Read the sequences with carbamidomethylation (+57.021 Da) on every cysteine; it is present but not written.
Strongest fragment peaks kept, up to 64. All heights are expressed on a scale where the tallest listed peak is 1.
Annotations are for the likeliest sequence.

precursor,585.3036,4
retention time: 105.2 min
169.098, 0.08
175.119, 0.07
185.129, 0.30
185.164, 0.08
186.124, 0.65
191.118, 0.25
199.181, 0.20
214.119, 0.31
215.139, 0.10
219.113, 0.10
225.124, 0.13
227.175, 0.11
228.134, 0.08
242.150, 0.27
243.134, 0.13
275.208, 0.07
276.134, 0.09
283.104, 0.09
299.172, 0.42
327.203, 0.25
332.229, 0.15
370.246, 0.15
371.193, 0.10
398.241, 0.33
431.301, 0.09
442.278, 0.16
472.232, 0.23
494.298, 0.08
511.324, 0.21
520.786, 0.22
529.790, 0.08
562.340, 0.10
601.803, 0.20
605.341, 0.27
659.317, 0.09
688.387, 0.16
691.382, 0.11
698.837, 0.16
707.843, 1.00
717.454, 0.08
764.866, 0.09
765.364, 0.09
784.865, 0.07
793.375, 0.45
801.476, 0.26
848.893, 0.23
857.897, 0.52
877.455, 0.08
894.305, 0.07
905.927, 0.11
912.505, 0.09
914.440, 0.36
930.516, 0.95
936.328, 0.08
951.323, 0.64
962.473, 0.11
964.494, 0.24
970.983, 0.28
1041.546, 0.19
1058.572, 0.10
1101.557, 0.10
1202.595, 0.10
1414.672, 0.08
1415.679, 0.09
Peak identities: y(2) +KK (275.21); y(3) +G (332.23); y(4) +V (431.30); y(5) +M (562.34); y(6) +E (691.38); y(7) +W (877.46); y(8) +S (964.49); y(9) +H (1101.56); y(10) +T (1202.60); y(10) 2+ (601.80); y(11) 2+ +D (659.32); y(12) +P (1414.67); y(12) 2+ (707.84); y(12) 3+ (472.23); y(13) 2+ +N (764.87); y(14) 2+ +G (793.38); y(15) 2+ +E (857.90); y(16) 2+ +L (914.44); y(17) 2+ +L (970.98); b(2) +AI (185.13); b(3) +N (299.17); b(4) +V (398.24); b(5) +L (511.32); y(12)-H2O 2+ (698.84); y(14)-NH3 2+ (784.87); y(15)-H2O 2+ (848.89); y(16)-NH3 2+ (905.93); y(17)-NH3 2+ (962.47); b(5)-NH3 (494.30); a(4) (370.25); internal GK (186.12); internal LL-CO (199.18); internal NV (214.12); internal LE-CO (215.14); internal LE-H2O (225.12); internal LL (227.18); internal IN (228.13); internal LE (243.13); internal INV (327.20); y(13) 2+ iso1 (765.36); y(12) iso1 (1415.68)
Match: AINVLLEGNPDTHSWEMVGKK (near certain)
Modifications: none | Molecular formula: C103H164N28O32S | From protein: Ubiquitin-associated protein 2-like (UBAP2L, Q14157) | Residues: 82-102 | Order not shown by the fragments: A1-I2

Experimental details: The sample was sourced from Homo sapiens. Recorded for this sample: strain: HEK293T; material: cells. Digestion enzyme: trypsin. The fragments were produced by HCD.